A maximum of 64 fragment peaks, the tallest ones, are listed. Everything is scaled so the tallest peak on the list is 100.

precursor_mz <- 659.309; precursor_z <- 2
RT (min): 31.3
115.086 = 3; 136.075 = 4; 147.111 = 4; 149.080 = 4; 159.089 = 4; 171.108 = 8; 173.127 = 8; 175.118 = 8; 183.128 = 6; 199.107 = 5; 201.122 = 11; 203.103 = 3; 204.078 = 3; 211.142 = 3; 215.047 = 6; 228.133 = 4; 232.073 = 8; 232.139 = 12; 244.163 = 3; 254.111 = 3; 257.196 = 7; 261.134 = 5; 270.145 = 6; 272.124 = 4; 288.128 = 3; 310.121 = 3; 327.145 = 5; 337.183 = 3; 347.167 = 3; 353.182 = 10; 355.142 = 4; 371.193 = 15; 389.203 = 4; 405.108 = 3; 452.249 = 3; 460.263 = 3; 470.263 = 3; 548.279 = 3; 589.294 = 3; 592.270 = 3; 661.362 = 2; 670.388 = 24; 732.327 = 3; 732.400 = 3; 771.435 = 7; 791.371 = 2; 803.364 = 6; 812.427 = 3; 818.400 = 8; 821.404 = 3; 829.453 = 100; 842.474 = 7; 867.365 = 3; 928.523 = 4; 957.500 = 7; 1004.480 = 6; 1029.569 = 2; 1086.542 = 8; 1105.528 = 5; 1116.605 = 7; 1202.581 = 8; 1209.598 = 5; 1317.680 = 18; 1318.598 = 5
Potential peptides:
#1 AC[+57.0215]EDATPIIDGR (prob. 0.99)
Modified residues: carbamidomethylation on C2
Molecular formula: C53H88N16O21S
Share of listed intensity explained: 20%
Source protein: RRM domain-containing protein (LOC112291351, A0A7I4AQR9)
Protein positions: 82-93
Precursor neutral mass: 1316.603 Da
Ion assignments: y1 = 175.118, a2 = 204.078, b2 = 232.073, y2 = 232.139, y3 = 347.167, y6 = 670.388, y7 = 771.435, y8 = 842.474, y9 = 957.500, y10 = 1086.542

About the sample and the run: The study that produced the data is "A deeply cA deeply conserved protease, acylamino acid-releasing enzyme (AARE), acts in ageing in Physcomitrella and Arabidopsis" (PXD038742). Protonema extracts; anti-GFP (GFP-Trap) immunoprecipitation of Citrine-tagged AARE; SDS-PAGE band excision or on-bead trypsin digestion, C18 StageTips; nanoLC-MS/MS on Orbitrap Q Exactive Plus; Mascot and MaxQuant label-free quantification. Sample details: organism: Physcomitrella patens. Cleavage enzyme: trypsin.